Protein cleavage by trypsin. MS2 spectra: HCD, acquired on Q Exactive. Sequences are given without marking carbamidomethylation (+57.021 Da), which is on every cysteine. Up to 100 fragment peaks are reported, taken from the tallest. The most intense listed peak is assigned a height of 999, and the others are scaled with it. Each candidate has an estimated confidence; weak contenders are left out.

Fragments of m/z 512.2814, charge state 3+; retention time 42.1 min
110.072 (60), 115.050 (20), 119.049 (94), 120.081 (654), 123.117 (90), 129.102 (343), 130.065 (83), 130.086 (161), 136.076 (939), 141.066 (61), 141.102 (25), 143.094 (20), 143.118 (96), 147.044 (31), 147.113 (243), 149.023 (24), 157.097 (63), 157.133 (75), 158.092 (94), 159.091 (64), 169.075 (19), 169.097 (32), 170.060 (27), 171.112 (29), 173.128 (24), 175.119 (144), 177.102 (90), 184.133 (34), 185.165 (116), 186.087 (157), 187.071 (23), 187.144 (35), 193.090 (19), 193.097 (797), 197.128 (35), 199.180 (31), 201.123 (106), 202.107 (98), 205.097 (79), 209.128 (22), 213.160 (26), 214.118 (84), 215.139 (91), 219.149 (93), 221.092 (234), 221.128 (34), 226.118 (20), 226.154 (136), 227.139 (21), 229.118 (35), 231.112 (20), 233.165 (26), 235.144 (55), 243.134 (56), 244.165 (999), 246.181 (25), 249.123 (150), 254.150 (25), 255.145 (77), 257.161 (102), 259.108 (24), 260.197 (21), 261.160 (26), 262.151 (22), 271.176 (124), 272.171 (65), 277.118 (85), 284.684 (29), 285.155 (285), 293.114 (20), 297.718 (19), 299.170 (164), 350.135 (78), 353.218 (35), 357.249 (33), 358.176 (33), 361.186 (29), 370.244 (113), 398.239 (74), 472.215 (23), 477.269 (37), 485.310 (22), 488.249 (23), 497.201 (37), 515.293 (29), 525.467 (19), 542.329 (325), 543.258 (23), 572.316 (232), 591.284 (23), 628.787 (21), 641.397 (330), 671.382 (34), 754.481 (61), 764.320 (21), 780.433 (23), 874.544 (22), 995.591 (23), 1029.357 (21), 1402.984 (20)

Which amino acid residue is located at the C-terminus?
K = lysine.

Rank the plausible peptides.
GYEFVNAIVGGAIPK
Confidence: very strong

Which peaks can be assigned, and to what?
| m/z | ion |
|---|---|
| 115.050 | int GG |
| 120.081 | imm. F |
| 129.102 | y1-18 |
| 130.086 | y1-17 |
| 136.076 | imm. Y |
| 147.113 | y1 |
| 157.097 | int VG |
| 158.092 | int NA-28 |
| 185.165 | int IV-28 |
| 186.087 | int NA |
| 193.097 | a2 |
| 213.160 | int IV |
| 214.118 | int VN |
| 221.092 | b2 |
| 226.154 | y2-18 |
| 227.139 | y2-17 |
| 244.165 | y2 |
| 249.123 | int EF-28 |
| 259.108 | int EF-18 |
| 277.118 | int EF |
| 285.155 | int VNA |
| 293.114 | int YE |
| 299.170 | int NAI |
| 350.135 | b3 |
| 357.249 | y3 |
| 361.186 | int FVN |
| 398.239 | int VNAI |
| 485.310 | y5 |
| 497.201 | b4 |
| 542.329 | y6 |
| 641.397 | y7 |
| 754.481 | y8 |
| 764.320 | b7-17 |

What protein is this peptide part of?
Elongation factor G (fusA, A0A2A7ADE3, Faecalibacterium prausnitzii), residues 536 to 550 (not unique: other genes encoding it, 1).